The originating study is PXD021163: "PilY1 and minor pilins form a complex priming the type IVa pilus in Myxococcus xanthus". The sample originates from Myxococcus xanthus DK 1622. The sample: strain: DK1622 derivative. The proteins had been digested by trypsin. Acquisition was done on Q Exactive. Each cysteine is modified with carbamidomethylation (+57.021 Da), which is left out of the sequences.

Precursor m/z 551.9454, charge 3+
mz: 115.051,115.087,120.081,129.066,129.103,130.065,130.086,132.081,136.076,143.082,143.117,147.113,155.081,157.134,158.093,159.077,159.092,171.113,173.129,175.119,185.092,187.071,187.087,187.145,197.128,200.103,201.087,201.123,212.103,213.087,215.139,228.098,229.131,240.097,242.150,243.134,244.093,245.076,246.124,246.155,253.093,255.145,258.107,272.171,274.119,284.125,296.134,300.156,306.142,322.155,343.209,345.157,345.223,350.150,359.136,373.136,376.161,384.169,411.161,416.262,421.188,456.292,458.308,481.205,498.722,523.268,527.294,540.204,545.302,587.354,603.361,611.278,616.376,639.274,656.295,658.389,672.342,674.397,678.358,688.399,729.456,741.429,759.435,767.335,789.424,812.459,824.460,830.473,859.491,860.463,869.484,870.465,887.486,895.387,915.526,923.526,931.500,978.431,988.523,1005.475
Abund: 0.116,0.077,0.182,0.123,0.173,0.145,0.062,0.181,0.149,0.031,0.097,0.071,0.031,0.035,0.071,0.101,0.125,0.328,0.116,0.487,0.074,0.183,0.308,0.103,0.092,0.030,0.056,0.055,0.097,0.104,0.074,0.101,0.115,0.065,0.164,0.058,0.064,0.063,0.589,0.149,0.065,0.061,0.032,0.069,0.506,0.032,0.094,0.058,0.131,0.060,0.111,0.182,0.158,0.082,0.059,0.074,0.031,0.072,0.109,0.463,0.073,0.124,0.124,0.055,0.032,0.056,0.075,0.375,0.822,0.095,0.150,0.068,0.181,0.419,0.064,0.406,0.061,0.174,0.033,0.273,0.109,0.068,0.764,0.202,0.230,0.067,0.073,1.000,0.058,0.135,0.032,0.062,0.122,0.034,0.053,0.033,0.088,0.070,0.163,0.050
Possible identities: {"SAHDEVQQTLEAVAR": "high, 99%"}
Mods: none; Calculated mass: 1652.8118 Da; Mass error: +1.5 ppm; Intensity explained: 38%; From protein: Methyl accepting chemotaxis protein (MXAN_3668, Q1D668); Location: 62-76; Residues the ladder does not order: S1-A2
Fragment annotation: 175.119 is y1, 246.155 is y2, 345.223 is y3, 416.262 is y4, 545.302 is y5, 658.389 is y6, 759.435 is y7, 887.486 is y8, 159.077 is b2, 296.134 is b3, 411.161 is b4, 540.204 is b5, 639.274 is b6, 767.335 is b7, 384.169 is b7^2, 895.387 is b8, 498.722 is b9^2, 158.093 is y1-NH3, 229.131 is y2-NH3, 527.294 is y5-H2O, 741.429 is y7-H2O, 869.484 is y8-H2O, 870.465 is y8-NH3, 978.431 is b9-H2O, 611.278 is b11-NH3^2, 242.150 is internal-AVA, 300.156 is internal-EAV, 481.205 is internal-HDEV